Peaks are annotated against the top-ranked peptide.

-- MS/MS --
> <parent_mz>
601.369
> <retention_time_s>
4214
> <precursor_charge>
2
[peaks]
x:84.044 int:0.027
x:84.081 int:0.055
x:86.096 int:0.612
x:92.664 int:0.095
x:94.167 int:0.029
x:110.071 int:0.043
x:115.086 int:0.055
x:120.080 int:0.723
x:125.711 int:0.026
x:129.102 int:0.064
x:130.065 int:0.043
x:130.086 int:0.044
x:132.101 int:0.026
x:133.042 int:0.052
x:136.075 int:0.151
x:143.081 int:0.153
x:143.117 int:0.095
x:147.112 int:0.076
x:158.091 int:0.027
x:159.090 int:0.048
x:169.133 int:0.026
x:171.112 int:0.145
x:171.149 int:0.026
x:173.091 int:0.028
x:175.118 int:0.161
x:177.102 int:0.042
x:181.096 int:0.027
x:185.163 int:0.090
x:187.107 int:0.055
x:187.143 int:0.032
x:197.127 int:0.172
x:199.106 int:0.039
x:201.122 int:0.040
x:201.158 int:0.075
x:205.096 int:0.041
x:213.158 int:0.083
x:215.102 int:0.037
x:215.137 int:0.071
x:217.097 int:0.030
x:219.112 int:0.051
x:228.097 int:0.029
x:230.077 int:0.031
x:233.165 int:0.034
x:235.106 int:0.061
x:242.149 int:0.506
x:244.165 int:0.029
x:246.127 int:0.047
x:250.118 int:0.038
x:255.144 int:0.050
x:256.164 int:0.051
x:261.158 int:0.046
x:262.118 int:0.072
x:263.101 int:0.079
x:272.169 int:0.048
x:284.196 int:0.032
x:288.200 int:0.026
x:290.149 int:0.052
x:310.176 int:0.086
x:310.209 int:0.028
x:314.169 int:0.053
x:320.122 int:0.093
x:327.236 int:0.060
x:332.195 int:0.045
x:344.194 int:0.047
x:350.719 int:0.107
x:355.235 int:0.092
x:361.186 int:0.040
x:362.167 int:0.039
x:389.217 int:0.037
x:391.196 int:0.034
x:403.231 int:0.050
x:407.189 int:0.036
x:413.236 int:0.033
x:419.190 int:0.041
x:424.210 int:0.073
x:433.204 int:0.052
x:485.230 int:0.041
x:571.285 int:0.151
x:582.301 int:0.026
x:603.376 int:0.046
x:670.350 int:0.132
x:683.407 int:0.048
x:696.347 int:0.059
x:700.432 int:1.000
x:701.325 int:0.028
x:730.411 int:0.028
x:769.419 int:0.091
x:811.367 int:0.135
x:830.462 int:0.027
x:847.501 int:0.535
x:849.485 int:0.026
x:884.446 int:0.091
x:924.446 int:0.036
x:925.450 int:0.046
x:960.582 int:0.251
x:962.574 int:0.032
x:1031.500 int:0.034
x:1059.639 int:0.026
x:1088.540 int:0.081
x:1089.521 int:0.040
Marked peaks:
- 86.096: L/I immonium
- 115.086: a2
- 120.080: F immonium
- 143.081: b2
- 143.117: int AV-CO
- 158.091: y1-NH3
- 171.112: int AV
- 175.118: y1
- 181.096: int PT-H2O
- 185.163: int VL-CO
- 187.143: int TL-CO
- 197.127: int TL-H2O
- 199.106: int PT
- 213.158: int VL
- 215.137: int TL
- 233.165: int LF-CO
- 242.149: b3
- 261.158: int LF
- 284.196: int AVL
- 288.200: y2
- 327.236: a4
- 350.719: y6^2+
- 355.235: b4
- 413.236: int PTTL
- 603.376: y5
- 683.407: y6-NH3
- 700.432: y6
- 847.501: y7
- 960.582: y8
- 1059.639: y9
Sequence: AAVLFPTTLIR - 99%
Calculated monoisotopic mass: 1200.7230 Da
Source protein: Protein LEG1 homolog (LEG1, Q6P5S2)
Position in protein: 248-258
Precursor neutral mass: 1200.723 Da
Specificity: one end was not made by the enzyme
Order not fixed by the main ion series: T7-L9

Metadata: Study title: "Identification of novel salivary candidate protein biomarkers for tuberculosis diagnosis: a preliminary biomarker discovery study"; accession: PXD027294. This one is from Homo sapiens. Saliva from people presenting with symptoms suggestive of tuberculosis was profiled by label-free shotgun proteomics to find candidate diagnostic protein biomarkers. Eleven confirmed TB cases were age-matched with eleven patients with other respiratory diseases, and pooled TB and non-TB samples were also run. Sample details: material: saliva. Cleavage enzyme: trypsin. Run on Q Exactive, fragmented with HCD.